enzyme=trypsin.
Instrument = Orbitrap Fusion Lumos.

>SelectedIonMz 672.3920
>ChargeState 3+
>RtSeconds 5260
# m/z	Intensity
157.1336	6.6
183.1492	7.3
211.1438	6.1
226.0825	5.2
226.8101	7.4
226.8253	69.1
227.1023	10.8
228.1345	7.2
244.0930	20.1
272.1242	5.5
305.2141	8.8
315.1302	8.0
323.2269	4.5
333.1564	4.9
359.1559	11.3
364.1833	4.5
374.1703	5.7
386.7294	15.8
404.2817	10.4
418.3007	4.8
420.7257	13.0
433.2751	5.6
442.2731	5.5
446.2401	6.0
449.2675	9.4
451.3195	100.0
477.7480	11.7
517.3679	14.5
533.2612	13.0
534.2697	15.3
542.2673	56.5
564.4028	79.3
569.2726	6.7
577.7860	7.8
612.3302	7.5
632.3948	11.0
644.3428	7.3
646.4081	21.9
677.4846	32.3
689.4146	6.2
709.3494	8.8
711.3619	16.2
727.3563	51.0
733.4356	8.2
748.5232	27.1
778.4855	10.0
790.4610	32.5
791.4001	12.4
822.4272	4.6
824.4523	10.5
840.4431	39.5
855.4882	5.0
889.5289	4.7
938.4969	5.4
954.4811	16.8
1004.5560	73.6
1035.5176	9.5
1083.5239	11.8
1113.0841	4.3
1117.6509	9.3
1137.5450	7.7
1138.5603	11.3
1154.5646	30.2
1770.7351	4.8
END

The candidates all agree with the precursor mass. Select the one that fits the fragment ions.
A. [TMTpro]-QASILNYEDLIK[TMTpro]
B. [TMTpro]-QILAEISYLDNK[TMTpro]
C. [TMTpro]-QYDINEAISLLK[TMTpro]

Final answer: C, [TMTpro]-QYDINEAISLLK[TMTpro]. How many b and y ions match? 4 for A, 2 for B and 8 for C.

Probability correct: 99%
Assignments: 305.2141 intact tag, 315.1302 int. NEA, 433.2751 b1, 451.3195 y1, 564.4028 y2, 677.4846 y3, 711.3619 b3, 824.4523 b4, 938.4969 b5, 1138.5603 b7